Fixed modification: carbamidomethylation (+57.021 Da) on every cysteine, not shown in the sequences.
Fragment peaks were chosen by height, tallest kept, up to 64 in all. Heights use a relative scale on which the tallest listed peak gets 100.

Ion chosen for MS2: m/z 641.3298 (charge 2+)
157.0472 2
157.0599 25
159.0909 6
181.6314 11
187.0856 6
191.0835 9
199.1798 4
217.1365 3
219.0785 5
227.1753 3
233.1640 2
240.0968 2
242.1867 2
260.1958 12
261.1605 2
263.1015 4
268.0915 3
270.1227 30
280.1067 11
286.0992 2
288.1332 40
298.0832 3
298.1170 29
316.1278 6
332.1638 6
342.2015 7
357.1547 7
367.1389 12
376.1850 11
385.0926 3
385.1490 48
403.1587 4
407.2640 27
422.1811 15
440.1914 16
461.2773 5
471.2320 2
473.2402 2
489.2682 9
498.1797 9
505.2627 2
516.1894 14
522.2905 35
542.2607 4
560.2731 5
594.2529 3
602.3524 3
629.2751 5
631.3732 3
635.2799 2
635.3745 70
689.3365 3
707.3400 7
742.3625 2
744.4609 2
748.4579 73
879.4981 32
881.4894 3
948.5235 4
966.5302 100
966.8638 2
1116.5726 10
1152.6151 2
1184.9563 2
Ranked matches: {"EWSMLLDFLK": 0.99}
PTMs: none
Molecular formula: C61H92N12O16S
Calculated monoisotopic mass: 1280.6475 Da
Precursor error: -1.9 ppm
Matched intensity: 73%
Cleavages seen: 8 of 9
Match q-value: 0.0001
From protein: Protein MON2 (MON2, P48563)
Peak identities:
imm. W	159.0909
internal SM-CO	191.0835
internal LL-CO	199.1798
internal SM	219.0785
internal LL	227.1753
internal FL-CO	233.1640
y2-H2O	242.1867
y2	260.1958
internal FL	261.1605
internal DF	263.1015
a2	288.1332
b2-H2O	298.1170
b2	316.1278
internal SML	332.1638
internal LLD	342.2015
internal LDF	376.1850
b3-H2O	385.1490
b3	403.1587
y3	407.2640
internal MLLD	473.2402
internal LLDF	489.2682
y4-NH3	505.2627
b4-H2O	516.1894
y4	522.2905
b5-H2O	629.2751
y5	635.3745
b6-H2O	742.3625
y6	748.4579
y7	879.4981
y8-H2O	948.5235
y8	966.5302
y9	1152.6151

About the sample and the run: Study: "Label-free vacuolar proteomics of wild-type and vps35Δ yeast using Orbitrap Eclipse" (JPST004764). Source organism: Saccharomyces cerevisiae. Experimental condition: strain: BY4741; material: isolated vacuoles; genotype: vps35 deletion; time: stationary phase. The proteins had been digested by trypsin. How were the spectra acquired? On Orbitrap Eclipse, using HCD.